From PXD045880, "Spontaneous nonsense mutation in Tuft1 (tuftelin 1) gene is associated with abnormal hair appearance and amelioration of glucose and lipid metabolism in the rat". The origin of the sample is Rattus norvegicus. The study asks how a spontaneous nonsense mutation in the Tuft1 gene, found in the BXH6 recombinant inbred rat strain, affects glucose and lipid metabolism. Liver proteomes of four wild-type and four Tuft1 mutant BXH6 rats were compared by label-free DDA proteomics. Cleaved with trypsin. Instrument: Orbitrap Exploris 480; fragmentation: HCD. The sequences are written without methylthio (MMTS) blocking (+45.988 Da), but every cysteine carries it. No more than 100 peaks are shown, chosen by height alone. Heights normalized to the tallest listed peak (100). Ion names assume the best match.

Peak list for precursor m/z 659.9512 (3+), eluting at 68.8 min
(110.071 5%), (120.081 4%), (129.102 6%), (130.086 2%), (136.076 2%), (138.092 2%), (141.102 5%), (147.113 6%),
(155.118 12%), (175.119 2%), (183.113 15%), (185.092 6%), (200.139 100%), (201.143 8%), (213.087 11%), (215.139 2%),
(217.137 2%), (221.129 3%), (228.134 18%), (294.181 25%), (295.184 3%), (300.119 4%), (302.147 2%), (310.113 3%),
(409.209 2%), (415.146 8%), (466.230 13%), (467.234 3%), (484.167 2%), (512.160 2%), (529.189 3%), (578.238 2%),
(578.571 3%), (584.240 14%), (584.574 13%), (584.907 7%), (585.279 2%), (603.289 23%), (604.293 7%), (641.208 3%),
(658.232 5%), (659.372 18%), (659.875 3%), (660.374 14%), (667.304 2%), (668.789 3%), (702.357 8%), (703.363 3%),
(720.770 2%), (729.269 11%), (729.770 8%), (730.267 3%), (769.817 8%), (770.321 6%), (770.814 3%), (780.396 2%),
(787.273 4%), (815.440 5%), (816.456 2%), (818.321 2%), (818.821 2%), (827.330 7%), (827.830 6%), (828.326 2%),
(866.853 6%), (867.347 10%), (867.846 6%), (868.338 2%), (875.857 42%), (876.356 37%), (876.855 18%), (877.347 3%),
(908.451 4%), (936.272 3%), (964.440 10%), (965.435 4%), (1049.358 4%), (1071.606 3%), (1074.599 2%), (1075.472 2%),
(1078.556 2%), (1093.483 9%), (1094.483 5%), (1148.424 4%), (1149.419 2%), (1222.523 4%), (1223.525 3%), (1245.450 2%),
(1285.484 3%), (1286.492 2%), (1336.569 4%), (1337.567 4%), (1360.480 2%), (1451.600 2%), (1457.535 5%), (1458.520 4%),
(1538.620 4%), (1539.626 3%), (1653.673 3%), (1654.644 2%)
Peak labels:
- y1, 147.11
- y2, 294.18
- y3, 409.21
- y4, 466.23
- y5, 603.29
- y5²⁺, 302.15
- y6, 702.36
- y7, 815.44
- y8, 964.44
- y9, 1093.48
- y10, 1222.52
- y11, 1336.57
- y11²⁺, 668.79
- y12, 1451.60
- y13, 1538.62
- y13²⁺, 769.82
- y14²⁺, 827.33
- y15²⁺, 875.86
- y15³⁺, 584.24
- b2, 228.13
- y1-H2O, 129.10
- y1-NH3, 130.09
- y5-H2O, 585.28
- y9-H2O, 1075.47
- y14-H2O²⁺, 818.32
- y14-NH3²⁺, 818.82
- y15-H2O²⁺, 866.85
- b8-H2O, 867.35
- a2, 200.14
- int PD-CO, 185.09
- int PD, 213.09
- int PDS, 300.12
- int HGD, 310.11
- int PDSD, 415.15
- int PDSDN, 529.19
- int PDSDNE, 658.23
- H immonium, 110.07
- F immonium, 120.08
- a2+i, 201.14
- y2+i, 295.18
- y4+i, 467.23
- y15³⁺+i, 584.57
- y15³⁺+2i, 584.91
- y5+i, 604.29
- y6+i, 703.36
- y13²⁺+i, 770.32
- y14²⁺+i, 827.83
- y14²⁺+2i, 828.33
- y15²⁺+i, 876.36
- y15²⁺+2i, 876.86
- y8+i, 965.44
- y9+i, 1094.48
- y10+i, 1223.53
- y11+i, 1337.57
- y13+i, 1539.63
Candidate: NLPDSDNEECLVHGDFK
Match confidence: confident, 99%
Elemental formula: C82H124N22O31S2
Calculated mass: 1976.8244 Da
Backbone bonds with an ion: 15 of 16
Protein match: Acyl-CoA dehydrogenase family member 11 (Acad11, B3DMA2)
Order taken from the database: N1-L2